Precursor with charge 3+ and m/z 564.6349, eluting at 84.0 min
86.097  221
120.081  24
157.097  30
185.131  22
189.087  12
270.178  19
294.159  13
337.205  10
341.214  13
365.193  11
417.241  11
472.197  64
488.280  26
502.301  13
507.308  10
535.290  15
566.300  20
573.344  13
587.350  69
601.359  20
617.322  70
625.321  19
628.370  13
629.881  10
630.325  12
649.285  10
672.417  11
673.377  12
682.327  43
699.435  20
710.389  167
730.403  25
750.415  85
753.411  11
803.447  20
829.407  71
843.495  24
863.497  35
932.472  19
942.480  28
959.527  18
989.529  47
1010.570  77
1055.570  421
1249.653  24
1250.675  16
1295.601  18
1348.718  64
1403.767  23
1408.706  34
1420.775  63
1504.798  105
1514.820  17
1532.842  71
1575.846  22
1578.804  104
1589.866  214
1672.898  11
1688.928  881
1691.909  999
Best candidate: HGYNPLFLYGGVGLGK
Probability: 0.90
Runners-up: none close
Mods: none; Cleavages seen: 5 of 15; Organism: Pseudomonas fluorescens; Neutral mass: 1690.883 Da; Order not shown by the fragments: H1-N4, P5-L6, G10-K16
Explained peaks: 587.35 y7 | 750.42 y8 | 863.50 y9 | 1010.57 y10 | 472.20 b4 | 682.33 b6 | 829.41 b7 | 942.48 b8 | 86.10 immonium L/I | 120.08 immonium F

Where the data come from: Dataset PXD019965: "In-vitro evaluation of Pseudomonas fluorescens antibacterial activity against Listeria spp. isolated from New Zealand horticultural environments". Sample species: Pseudomonas fluorescens. Experimental condition: material: cells; medium: BHI broth; time: 24 h growth; extract: whole-cell lysate, tryptic digest. Proteins were subjected to digestion with trypsin. MS used: TripleTOF 6600.